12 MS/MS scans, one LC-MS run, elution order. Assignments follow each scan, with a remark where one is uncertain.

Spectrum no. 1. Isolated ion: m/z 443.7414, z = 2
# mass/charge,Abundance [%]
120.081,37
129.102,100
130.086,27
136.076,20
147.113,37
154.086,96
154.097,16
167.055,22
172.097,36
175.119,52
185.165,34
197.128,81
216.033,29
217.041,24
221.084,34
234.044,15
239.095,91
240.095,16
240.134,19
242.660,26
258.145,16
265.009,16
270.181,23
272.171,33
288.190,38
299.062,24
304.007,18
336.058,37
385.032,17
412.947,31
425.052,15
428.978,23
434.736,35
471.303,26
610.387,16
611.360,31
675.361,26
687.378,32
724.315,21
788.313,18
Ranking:
  QASTQVPR (good, 90%)
Theoretical neutral mass: 885.4668 Da | Error: +1.6 ppm | Explained intensity: 12% | Protein match: Polyadenylate-binding protein 1-like (PABPC1L, Q4VXU2) | Species: Homo sapiens
Assigned peaks:
- y1, 175.119
- y2, 272.171
- y6, 687.378
- prec-H2O^2+, 434.736

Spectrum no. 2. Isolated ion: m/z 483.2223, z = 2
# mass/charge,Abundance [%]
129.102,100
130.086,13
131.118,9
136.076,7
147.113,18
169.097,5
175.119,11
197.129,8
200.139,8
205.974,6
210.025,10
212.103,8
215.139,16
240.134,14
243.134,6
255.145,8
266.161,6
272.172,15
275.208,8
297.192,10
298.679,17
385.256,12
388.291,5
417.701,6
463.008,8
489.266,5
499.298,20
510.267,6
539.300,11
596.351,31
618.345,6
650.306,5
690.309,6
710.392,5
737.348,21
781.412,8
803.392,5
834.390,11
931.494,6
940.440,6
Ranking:
  MPSASTESR (good, 90%)
Theoretical neutral mass: 964.4284 Da | Error: +1.7 ppm | Explained intensity: 11% | Protein match: E3 ubiquitin-protein ligase UHRF2 (UHRF2, Q96PU4) | Species: Homo sapiens
Assigned peaks:
- y1, 175.119
- y6, 650.306
- y7, 737.348
- y8, 834.390
- y8^2+, 417.701

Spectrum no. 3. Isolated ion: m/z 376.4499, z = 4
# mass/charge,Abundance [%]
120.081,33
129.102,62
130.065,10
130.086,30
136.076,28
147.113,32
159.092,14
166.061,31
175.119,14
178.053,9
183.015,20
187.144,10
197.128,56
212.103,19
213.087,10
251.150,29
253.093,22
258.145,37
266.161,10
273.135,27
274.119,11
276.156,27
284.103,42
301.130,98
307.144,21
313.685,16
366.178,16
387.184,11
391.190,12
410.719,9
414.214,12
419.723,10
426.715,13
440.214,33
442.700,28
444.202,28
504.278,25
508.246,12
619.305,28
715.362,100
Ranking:
  ILHDWPDDKVHK (good, 90%)
Theoretical neutral mass: 1501.7678 Da | Error: +1.8 ppm | Explained intensity: 17% | Protein match: Probable bifunctional dTTP/UTP pyrophosphatase/methyltransferase protein (ASMTL, O95671) | Species: Homo sapiens
Assigned peaks:
- y1, 147.113
- y5^2+, 313.685
- y7^2+, 419.723
- y1-H2O, 129.102
- y1-NH3, 130.086
- y2-H2O, 266.161
- y7-H2O^2+, 410.719
- imm(W), 159.092

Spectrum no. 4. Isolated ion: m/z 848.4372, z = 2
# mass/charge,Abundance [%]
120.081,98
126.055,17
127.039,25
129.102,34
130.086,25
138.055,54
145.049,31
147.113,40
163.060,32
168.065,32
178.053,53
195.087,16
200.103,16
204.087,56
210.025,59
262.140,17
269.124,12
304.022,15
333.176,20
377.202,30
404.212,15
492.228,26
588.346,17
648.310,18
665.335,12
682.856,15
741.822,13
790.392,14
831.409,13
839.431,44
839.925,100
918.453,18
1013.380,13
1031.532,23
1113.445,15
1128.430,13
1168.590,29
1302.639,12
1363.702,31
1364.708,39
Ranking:
  QASIQHIQNAIDTEK (firm, 99%)
Theoretical neutral mass: 1694.8588 Da | Error: +0.6 ppm | Explained intensity: 39% | Protein match: ATP synthase peripheral stalk subunit b, mitochondrial (ATP5PB, P24539) | Species: Homo sapiens
Assigned peaks:
- y1, 147.113
- y3, 377.202
- y4, 492.228
- y7, 790.392
- y8, 918.453
- y9, 1031.532
- y10, 1168.590
- b2, 200.103
- b6, 665.335
- y1-H2O, 129.102
- y1-NH3, 130.086
- b3-H2O, 269.124
- b6-NH3, 648.310
- b12-NH3, 1302.639
- prec-H2O^2+, 839.431
- prec-NH3^2+, 839.925

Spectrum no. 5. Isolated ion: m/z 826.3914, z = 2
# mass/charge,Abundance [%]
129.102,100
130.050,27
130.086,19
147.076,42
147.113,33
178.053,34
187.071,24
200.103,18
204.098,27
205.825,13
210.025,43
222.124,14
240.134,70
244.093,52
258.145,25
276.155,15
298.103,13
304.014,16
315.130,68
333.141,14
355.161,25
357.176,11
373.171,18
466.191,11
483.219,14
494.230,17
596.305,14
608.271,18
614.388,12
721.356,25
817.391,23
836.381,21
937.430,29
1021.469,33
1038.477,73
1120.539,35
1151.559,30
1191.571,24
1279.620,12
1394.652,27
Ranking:
  EKDQLTTDLNSMEK (good, 90%)
Theoretical neutral mass: 1650.7771 Da | Error: -5.3 ppm | Explained intensity: 59% | Protein match: Transforming acidic coiled-coil-containing protein 3 (TACC3, Q9Y6A5) | Species: Homo sapiens
Assigned peaks:
- y1, 147.113
- y2, 276.155
- y4, 494.230
- y5, 608.271
- y6, 721.356
- y7, 836.381
- y8, 937.430
- y9, 1038.477
- y10, 1151.559
- y11, 1279.620
- y12, 1394.652
- b2, 258.145
- b3, 373.171
- y1-H2O, 129.102
- y1-NH3, 130.086
- b2-H2O, 240.134
- b3-H2O, 355.161
- b4-H2O, 483.219
- b5-H2O, 596.305
- prec-H2O^2+, 817.391
- internal DQ, 244.093
- internal DQL, 357.176

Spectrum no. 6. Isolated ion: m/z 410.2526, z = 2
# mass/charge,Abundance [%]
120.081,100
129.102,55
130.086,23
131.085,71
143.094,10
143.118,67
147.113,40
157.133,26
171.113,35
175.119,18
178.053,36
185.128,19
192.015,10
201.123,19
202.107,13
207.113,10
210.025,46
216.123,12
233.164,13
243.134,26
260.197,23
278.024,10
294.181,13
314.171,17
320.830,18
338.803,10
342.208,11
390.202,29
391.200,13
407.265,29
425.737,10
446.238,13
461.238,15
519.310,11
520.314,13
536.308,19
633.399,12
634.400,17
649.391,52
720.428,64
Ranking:
  VALEFLK (firm, 99%)
Theoretical neutral mass: 818.4902 Da | Error: +0.6 ppm | Explained intensity: 61% | Protein match: Protein N-lysine methyltransferase METTL21A (METTL21A, Q8WXB1) | Species: Homo sapiens
Assigned peaks:
- y1, 147.113
- y2, 260.197
- y3, 407.265
- y4, 536.308
- y5, 649.391
- y6, 720.428
- b2, 171.113
- y1-H2O, 129.102
- y1-NH3, 130.086
- a2, 143.118
- internal AL-CO, 157.133
- internal AL, 185.128
- internal LE, 243.134
- internal ALE, 314.171
- internal LEF, 390.202
- internal ALEF, 461.238
- imm(F), 120.081

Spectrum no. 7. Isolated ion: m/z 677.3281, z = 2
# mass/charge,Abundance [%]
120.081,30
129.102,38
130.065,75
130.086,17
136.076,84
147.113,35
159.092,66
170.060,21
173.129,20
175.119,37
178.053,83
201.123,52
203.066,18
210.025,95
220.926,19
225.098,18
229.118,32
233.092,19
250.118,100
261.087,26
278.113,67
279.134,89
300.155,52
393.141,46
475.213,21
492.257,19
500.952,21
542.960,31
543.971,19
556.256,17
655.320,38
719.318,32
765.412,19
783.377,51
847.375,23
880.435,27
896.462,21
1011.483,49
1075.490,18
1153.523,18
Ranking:
  LSDSADFIC[+57.0215]VAR (good, 90%)
Theoretical neutral mass: 1352.6395 Da | Error: +1.6 ppm | Explained intensity: 13% | Protein match: Immunoglobulin superfamily member 10 (IGSF10, Q6WRI0) | Species: Homo sapiens
Assigned peaks:
- y1, 175.119
- y6, 765.412
- y7, 880.435
- y10, 1153.523
- b2, 201.123
- a2, 173.129
- imm(F), 120.081
Looks chimeric with: NYDIQYFSM[+15.9949]R (2+), giving b2 278.113, b3 393.141, y4 556.256, y5 719.318, y6 847.375, y8 1075.490

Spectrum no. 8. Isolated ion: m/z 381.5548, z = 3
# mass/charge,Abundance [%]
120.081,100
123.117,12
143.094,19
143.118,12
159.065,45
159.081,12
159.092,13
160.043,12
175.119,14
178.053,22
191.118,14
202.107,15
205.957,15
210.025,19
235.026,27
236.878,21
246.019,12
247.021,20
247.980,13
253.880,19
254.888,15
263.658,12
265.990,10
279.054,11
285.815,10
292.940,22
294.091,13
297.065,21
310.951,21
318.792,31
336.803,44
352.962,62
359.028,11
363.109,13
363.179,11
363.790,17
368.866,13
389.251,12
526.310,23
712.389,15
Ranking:
  FAVLWHLTR (firm, 99%)
Theoretical neutral mass: 1141.6396 Da | Error: +2.6 ppm | Explained intensity: 25% | Protein match: Protein DOP1A (DOP1A, Q5JWR5) | Species: Homo sapiens
Assigned peaks:
- y1, 175.119
- y3, 389.251
- y4, 526.310
- y4^2+, 263.658
- y5, 712.389
- a2, 191.118
- imm(F), 120.081
- imm(W), 159.092

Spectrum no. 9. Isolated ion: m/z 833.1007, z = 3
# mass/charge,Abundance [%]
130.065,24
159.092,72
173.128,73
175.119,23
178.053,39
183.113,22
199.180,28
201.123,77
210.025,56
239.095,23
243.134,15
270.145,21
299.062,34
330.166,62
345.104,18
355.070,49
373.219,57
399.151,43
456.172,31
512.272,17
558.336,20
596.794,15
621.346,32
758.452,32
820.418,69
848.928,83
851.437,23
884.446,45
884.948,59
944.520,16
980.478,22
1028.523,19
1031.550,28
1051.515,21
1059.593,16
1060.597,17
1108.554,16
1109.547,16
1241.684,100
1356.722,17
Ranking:
  SLELSSLAGPGEDPLSADSLGKPTR (firm, 99%)
Theoretical neutral mass: 2496.2708 Da | Error: +3.8 ppm | Explained intensity: 61% | Protein match: Phosphatidylinositol-3,5-bisphosphate 3-phosphatase MTMR3 (MTMR3, Q13615) | Species: Homo sapiens
Assigned peaks:
- y1, 175.119
- y3, 373.219
- y5, 558.336
- y7, 758.452
- y9, 944.520
- y10, 1031.550
- y12, 1241.684
- y12^2+, 621.346
- y13, 1356.722
- y16^2+, 820.418
- y17^2+, 848.928
- y18^2+, 884.446
- b2, 201.123
- b3, 330.166
- b2-H2O, 183.113
- b5-H2O, 512.272
- a2, 173.128
- internal LE, 243.134
- internal PGED, 399.151
- y18^2+ M+1, 884.948

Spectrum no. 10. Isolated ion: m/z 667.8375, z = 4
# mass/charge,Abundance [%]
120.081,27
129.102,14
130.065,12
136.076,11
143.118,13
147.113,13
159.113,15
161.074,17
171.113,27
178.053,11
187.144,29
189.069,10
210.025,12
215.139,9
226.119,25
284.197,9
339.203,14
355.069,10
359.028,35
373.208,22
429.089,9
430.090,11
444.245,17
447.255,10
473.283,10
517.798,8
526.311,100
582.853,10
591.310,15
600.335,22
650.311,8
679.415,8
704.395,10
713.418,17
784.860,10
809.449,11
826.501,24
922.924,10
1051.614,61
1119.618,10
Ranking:
  LGALSGAAALGFASYGAHGAQFPDAYGK (tentative, 60%)
Assigned peaks:
- y1, 147.113
- y6, 650.311
- y15^2+, 784.860
- b2, 171.113
- y1-H2O, 129.102
- a2, 143.118
- imm(F), 120.081
- imm(Y), 136.076
Looks chimeric with: GLIPQLIGVAPEK (2+), giving b3 284.197, y3 373.208, y4 444.245, y6 600.335, y7 713.418, y8 826.501, y10 1051.614

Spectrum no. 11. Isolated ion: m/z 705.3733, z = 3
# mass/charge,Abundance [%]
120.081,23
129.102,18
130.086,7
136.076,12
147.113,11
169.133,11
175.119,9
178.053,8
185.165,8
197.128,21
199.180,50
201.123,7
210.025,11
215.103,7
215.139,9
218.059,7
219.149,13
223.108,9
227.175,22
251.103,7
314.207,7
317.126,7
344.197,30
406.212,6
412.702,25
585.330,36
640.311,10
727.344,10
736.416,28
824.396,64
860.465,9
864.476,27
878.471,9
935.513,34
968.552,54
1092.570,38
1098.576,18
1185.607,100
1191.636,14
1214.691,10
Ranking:
  EISLHLNAVDVVPSSFC[+57.0215]VK (good, 90%)
Theoretical neutral mass: 2113.0878 Da | Error: +4.9 ppm | Explained intensity: 32% | Protein match: NACHT, LRR and PYD domains-containing protein 2 (NLRP2, Q9NX02) | Species: Homo sapiens
Assigned peaks:
- y1, 147.113
- y3, 406.212
- y5, 640.311
- y6, 727.344
- y7, 824.396
- y7^2+, 412.702
- b8, 878.471
- b10, 1092.570
- b11, 1191.636
- y1-H2O, 129.102
- y1-NH3, 130.086
- b8-H2O, 860.465
- a2, 215.139
- internal ISL, 314.207
- imm(F), 120.081

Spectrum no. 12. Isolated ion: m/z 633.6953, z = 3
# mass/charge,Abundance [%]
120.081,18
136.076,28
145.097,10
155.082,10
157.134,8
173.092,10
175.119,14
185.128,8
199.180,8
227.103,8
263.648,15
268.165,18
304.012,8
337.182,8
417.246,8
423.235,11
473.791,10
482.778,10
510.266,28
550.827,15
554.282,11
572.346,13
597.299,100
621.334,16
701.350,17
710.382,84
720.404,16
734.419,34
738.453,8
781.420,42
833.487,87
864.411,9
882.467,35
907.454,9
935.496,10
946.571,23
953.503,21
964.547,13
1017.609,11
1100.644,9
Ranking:
  ILAHGELVLATAISSFTR (firm, 99%)
Theoretical neutral mass: 1898.0625 Da | Error: +0.8 ppm | Explained intensity: 77% | Protein match: Transducin-like enhancer protein 6 (TLE6, Q9H808) | Species: Homo sapiens
Assigned peaks:
- y1, 175.119
- y3, 423.235
- y4, 510.266
- y5, 597.299
- y6, 710.382
- y7, 781.420
- y8, 882.467
- y9, 953.503
- b6, 621.334
- b7, 734.419
- b8, 833.487
- b8^2+, 417.246
- b9, 946.571
- b9^2+, 473.791
- b10, 1017.609
- y9-H2O, 935.496
- b11-H2O, 1100.644
- b11-H2O^2+, 550.827
- a2, 199.180
- internal AT-CO, 145.097
- internal AT-H2O, 155.082
- internal LA-CO, 157.134
- internal AT, 173.092
- internal LA, 185.128
- imm(F), 120.081

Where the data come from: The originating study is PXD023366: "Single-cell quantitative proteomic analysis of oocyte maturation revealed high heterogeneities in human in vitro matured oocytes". Taxon: Homo sapiens. Single oocytes lysed in RapiGest, reduced with DTT, alkylated with iodoacetamide, digested with trypsin, desalted on StageTips; label-free LC-MS/MS on a Q Exactive HF. Sample conditions: material: oocyte (single cell); time: metaphase II; treatment: in vitro maturation. Proteins were subjected to digestion with trypsin. Instrument: Q Exactive HF; fragmentation: HCD.